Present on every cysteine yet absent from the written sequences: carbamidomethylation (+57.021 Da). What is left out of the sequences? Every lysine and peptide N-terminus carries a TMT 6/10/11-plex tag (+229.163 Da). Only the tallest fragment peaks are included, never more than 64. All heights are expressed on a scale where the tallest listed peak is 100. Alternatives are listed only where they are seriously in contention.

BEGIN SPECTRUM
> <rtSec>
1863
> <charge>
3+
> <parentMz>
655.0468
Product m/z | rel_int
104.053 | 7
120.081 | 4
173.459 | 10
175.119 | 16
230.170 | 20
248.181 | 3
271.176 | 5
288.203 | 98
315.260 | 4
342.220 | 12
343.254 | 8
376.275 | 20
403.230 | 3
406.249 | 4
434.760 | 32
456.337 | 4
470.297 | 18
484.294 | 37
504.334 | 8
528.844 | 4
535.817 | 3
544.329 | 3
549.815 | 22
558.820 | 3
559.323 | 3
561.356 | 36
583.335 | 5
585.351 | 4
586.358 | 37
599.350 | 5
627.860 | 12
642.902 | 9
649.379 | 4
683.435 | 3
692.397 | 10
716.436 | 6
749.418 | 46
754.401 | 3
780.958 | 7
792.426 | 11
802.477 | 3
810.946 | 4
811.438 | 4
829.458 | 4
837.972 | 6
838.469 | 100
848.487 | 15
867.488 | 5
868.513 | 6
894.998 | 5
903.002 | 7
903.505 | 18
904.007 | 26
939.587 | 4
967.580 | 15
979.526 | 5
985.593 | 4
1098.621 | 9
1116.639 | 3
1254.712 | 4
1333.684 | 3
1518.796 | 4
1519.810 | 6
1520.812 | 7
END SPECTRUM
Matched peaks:
y1 +R	175.119
y2 +L	288.203
y3 +D	403.230
y6 +IFE	792.426
y10++	754.401
y11++ +I	810.946
b1 +L	343.254
b2 +I	456.337
b5++ +NKE	528.844
b6++ +D	586.358
b7++ +I	642.902
b8++ +F	716.436
b9++ +E	780.958
b10++ +D	838.469
y2-NH3	271.176
b10-H2O++	829.458
a1	315.260
immonium F	120.081
tag ion	230.170
Possible sequences:
- LINKEDIFEDLR (prob. 0.99)
PTMs: only the fixed ones
Molecular formula: C83[13C]8H149N19[15N]2O26
Theoretical neutral mass: 1962.1192 Da
Precursor error: -0.3 ppm
Matched intensity: 42%
Bond coverage: 9 of 11
Species: Homo sapiens
Measured neutral mass: 1962.119 Da

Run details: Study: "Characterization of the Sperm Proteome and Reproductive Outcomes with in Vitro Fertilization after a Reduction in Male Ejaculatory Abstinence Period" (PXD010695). Sample organism: Homo sapiens. Sample details: material: sperm from semen; clinical group: normal. The proteins had been digested by trypsin. Peptides were fragmented with HCD and the spectra were recorded on Orbitrap Fusion.